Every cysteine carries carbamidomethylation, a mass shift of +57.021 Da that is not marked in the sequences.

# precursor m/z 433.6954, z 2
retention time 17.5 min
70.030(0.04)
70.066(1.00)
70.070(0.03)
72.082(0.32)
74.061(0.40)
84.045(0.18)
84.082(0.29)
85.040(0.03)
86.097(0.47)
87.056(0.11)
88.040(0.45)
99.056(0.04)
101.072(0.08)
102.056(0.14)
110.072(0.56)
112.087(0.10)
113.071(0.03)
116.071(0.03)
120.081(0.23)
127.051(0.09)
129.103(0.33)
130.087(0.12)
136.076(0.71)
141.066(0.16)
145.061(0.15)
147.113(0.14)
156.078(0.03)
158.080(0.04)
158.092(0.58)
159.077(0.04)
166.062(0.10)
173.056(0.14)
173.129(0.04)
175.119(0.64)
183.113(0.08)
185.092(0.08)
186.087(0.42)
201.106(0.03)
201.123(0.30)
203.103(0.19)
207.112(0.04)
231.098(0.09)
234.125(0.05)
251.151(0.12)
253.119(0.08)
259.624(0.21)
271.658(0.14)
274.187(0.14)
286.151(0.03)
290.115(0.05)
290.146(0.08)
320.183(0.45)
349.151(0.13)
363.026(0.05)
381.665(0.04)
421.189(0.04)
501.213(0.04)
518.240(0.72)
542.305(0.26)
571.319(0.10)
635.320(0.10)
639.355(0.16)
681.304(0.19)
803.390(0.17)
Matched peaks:
175.12 y1 +R
290.15 y2 +D
421.19 y3 +M
518.24 y4 +P
259.62 y4^2
681.30 y5 +Y
186.09 b2 +NA
349.15 b3 +Y
501.21 y4-NH3
87.06 a1
158.09 a2
70.07 imm. P
88.04 imm. D
112.09 imm. R-NH3
136.08 imm. Y
Sequence: NAYPMDR
Assignment confidence: 99%
Mods: none
Error: +1.2 ppm
Share of listed intensity explained: 44%
Bonds covered: 5 of 6

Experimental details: The sample originates from Paracoccus denitrificans PD1222. Recorded for this sample: strain: PD1222; material: cells; time: mid-exponential phase; extract: SDS lysate, tryptic peptides (SP3). The proteins had been digested by trypsin. The peptides were measured on Q Exactive.